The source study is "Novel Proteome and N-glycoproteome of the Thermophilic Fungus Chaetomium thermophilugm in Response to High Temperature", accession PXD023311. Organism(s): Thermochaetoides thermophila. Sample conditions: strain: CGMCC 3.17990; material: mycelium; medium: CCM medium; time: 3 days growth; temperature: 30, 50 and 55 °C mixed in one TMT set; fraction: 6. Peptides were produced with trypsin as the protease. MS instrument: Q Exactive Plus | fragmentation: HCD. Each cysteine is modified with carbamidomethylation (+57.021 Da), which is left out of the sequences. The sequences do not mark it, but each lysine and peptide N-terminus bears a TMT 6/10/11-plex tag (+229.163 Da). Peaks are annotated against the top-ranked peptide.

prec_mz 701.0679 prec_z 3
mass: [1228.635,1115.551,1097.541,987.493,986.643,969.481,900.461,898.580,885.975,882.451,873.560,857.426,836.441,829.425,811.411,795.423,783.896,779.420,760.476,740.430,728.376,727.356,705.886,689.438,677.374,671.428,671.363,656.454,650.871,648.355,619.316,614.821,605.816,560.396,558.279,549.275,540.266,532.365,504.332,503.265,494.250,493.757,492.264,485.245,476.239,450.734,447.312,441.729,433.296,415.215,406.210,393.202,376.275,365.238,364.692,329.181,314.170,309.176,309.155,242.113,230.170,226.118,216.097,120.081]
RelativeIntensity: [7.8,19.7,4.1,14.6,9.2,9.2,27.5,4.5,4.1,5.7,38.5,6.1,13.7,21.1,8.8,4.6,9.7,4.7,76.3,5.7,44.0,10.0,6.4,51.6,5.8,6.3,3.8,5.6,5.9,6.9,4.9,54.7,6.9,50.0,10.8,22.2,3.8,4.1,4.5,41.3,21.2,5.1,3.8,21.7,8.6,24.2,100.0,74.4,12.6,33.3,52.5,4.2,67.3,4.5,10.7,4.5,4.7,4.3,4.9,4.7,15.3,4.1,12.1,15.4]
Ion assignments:
- 376.275: y1 +K
- 447.312: y2 +A
- 560.396: y3 +L
- 689.438: y4 +E
- 760.476: y5 +A
- 873.560: y6 +L
- 986.643: y7 +L
- 503.265: b3 +DAS
- 728.376: b5 +PQ
- 829.425: b6 +T
- 900.461: b7 +A
- 987.493: b8 +S
- 1115.551: b9 +Q
- 1228.635: b10 +L
- 671.428: y4-H2O
- 811.411: b6-H2O
- 882.451: b7-H2O
- 969.481: b8-H2O
- 1097.541: b9-H2O
- 216.097: int. SQ
- 226.118: int. PQ
- 314.170: int. LAE
- 329.181: int. SQL
- 230.170: whole tag
Match: DASPQTASQLLAELAK [99%]
Modifications: only the fixed ones; Elemental formula: C86[13C]8H159N21[15N]2O30; Mass error: -0.6 ppm; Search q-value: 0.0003; Source protein: Bacteriophage T5 Orf172 DNA-binding domain-containing protein (CTHT_0068700, G0SH50); Residues: 188-203; Taxon: Chaetomium thermophilum